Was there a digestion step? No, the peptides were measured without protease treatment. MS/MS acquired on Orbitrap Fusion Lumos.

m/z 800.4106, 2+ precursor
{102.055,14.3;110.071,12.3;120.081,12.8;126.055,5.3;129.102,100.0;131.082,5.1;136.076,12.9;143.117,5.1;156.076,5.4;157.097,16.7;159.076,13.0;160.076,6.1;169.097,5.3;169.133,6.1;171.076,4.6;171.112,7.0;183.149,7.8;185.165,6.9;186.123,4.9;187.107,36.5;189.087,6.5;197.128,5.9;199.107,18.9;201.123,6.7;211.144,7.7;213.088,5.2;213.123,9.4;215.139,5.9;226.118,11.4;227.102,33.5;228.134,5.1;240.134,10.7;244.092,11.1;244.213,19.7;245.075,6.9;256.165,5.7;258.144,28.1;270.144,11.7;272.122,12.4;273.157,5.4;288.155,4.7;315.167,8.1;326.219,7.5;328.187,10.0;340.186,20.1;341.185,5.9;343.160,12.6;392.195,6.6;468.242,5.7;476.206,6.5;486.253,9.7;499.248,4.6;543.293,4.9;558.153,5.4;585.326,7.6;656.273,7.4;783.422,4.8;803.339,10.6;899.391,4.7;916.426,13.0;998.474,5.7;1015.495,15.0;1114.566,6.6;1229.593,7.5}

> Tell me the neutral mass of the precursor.
1598.807 Da, found by subtracting 1.00728 from the m/z and multiplying the difference by 2.

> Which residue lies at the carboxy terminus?
N = asparagine.

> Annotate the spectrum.
y5: 656.273
y6 +F: 803.339
y7 +I: 916.426
y8 +V: 1015.495
y9 +V: 1114.566
y10 +D: 1229.593
b2 +SA: 159.076
b3 +V: 258.144
b5 +LD: 486.253
b6 +V: 585.326
y7-NH3: 899.391
y8-NH3: 998.474
y8-H2O(2+): 499.248
b3-H2O: 240.134
b5-H2O: 468.242
a2: 131.082
int(VLD): 328.187
imm. H: 110.071
imm. F: 120.081

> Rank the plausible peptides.
SAVLDVVIFHRDDN
ID confidence: high
Alternatives: nothing close